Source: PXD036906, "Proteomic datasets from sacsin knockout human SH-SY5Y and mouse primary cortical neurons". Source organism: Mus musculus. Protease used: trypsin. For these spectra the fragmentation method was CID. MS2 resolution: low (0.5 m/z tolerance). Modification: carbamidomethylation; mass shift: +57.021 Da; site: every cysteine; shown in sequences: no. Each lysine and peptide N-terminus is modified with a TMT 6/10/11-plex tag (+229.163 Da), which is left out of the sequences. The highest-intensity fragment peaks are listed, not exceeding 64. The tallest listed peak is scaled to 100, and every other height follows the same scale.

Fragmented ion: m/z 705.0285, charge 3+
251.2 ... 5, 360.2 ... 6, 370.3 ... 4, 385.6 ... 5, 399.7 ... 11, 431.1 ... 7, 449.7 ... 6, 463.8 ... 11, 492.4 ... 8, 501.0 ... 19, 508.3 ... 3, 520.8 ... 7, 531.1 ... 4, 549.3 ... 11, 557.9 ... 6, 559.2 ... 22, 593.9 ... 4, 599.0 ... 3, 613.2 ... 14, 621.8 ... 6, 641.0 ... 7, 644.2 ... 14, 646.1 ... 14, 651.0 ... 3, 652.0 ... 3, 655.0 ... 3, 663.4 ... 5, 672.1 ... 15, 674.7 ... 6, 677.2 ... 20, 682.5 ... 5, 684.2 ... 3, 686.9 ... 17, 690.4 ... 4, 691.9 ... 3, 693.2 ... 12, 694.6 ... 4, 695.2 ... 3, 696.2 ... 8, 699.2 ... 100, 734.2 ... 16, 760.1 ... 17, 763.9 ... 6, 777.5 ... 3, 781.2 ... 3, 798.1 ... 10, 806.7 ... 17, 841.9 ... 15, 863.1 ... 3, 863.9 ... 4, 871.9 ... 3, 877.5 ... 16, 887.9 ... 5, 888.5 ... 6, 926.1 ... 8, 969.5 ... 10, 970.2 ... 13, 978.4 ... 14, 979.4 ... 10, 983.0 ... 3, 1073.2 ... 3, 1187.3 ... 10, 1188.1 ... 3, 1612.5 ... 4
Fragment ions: 251.2 -> b2(2+); 399.7 -> b5(2+); 431.1 -> y4; 463.8 -> b6(2+); 501.0 -> b2; 520.8 -> b8(2+); 549.3 -> b9(2+); 559.2 -> y5; 593.9 -> y12(2+); 613.2 -> b10(2+); 646.1 -> y6; 677.2 -> b11(2+); 699.2 -> p-18(3+); 734.2 -> b12(2+); 760.1 -> y7; 781.2 -> b5-17; 798.1 -> b5; 806.7 -> y16(2+); 841.9 -> b14(2+); 877.5 -> b15(2+); 926.1 -> b6; 970.2 -> b17(2+); 1073.2 -> y10; 1187.3 -> y12; 1188.1 -> y12 iso1; 1612.5 -> y16
Suggested sequence: RDSPLQGGGQQNSQAGQR
Match confidence: near certain
PTMs: only the fixed ones; Molecular formula: C81[13C]4H142N31[15N]O31; Monoisotopic mass: 2112.0623 Da; Explained intensity: 62%; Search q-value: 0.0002; Residues whose order the peaks leave open: R1-D2, S3-L5, G16-Q17